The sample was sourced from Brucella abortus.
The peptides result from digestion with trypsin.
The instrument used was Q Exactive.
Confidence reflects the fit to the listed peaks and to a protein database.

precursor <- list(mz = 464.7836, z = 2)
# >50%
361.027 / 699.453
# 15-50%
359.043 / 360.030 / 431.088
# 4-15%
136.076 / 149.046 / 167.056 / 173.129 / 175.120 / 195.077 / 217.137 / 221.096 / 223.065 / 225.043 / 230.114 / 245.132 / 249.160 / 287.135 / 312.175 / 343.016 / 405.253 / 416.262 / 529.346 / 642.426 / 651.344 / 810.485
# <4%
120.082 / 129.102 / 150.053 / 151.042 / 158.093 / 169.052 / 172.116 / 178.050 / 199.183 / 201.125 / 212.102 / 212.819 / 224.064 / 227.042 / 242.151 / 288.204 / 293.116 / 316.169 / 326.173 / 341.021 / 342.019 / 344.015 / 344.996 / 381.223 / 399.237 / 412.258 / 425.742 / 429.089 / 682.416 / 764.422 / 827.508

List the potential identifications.
TQGLIQLR - near certain

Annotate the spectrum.
y1-NH3 158.09, y1 175.12, b2-H2O 212.10, b2 230.11, b3 287.14, y2 288.20, y3-NH3 399.24, internal QGLI 412.26, y3 416.26, y4 529.35, y5 642.43, y6 699.45, y7-NH3 810.49, y7 827.51

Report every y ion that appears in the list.
y1, y2, y3, y4, y5, y6 and y7.

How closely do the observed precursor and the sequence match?
Calc. m/z 464.7824, error +2.7 ppm.